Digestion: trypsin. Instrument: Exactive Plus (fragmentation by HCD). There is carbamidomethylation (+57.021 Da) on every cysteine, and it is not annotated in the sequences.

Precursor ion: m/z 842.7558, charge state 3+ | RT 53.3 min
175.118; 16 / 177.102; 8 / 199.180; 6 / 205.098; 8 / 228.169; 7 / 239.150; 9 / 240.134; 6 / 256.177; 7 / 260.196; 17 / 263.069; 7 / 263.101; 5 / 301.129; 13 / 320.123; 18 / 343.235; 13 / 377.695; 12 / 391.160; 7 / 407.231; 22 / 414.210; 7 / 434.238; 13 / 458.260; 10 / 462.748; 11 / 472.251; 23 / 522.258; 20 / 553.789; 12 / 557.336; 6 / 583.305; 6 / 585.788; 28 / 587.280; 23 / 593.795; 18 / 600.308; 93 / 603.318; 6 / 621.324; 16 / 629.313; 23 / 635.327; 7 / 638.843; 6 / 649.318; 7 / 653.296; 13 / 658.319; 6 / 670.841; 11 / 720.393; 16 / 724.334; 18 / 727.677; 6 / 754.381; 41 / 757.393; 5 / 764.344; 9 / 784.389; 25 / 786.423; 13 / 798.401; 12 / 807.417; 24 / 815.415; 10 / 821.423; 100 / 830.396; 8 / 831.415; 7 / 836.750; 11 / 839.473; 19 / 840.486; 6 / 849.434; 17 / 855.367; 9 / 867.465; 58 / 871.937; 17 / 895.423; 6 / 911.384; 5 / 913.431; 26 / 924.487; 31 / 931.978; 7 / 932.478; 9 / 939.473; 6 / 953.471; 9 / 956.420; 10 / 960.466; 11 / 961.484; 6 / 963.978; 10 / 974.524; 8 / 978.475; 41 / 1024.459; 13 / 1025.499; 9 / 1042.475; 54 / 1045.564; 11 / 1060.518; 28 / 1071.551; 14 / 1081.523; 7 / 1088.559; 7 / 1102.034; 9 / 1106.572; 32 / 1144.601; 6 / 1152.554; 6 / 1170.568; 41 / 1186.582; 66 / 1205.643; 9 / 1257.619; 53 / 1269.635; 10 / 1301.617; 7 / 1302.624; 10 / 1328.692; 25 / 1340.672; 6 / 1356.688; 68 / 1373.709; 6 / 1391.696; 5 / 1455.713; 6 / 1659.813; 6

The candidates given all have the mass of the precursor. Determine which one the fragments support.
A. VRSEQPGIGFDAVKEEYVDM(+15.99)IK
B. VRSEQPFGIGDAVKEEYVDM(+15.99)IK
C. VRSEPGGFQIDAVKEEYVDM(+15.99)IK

A fits best. Matching b and y ions: 34 for A, 28 for B and 26 for C.

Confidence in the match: 99%
Fragment assignments: 177.102 internal GF-CO, 205.098 internal GF, 228.169 internal VK, 239.150 b2-NH3, 256.177 b2, 260.196 y2, 263.069 internal DM(+15.99), 263.101 internal FD, 320.123 internal GFD, 343.235 y3-CH4SO, 377.695 b7++, 391.160 internal GFDA, 407.231 y3, 434.238 b8++, 458.260 y4-CH4SO, 462.748 b9++, 472.251 b4, 522.258 y4, 553.789 y9-CH4SO++, 585.788 y9++, 587.280 internal PGIGFD, 593.795 b11++, 600.308 b5, 603.318 y5-H2O, 621.324 y5, 629.313 b12++, 635.327 y10++, 638.843 y11-CH4SO++, 670.841 y11++, 720.393 y6-CH4SO, 754.381 b7, 784.389 y6, 798.401 y14-CH4SO++, 807.417 b15++, 821.423 precursor-CH4SO+++, 830.396 y14++, 836.750 precursor-H2O+++, 839.473 a8, 849.434 y7-CH4SO, 867.465 b8, 871.937 b16++, 895.423 y7-H2O, 913.431 y7, 924.487 b9, 931.978 y17-CH4SO++, 932.478 y17-CH4SO++ isotope, 953.471 b17++, 963.978 y17++, 978.475 y8-CH4SO, 1024.459 y8-H2O, 1042.475 y8, 1060.518 b19++, 1071.551 b10, 1106.572 y9-CH4SO, 1152.554 y9-H2O, 1170.568 y9, 1186.582 b11, 1205.643 y10-CH4SO, 1257.619 b12, 1269.635 y10, 1328.692 a13, 1340.672 y11, 1356.688 b13, 1391.696 y12-CH4SO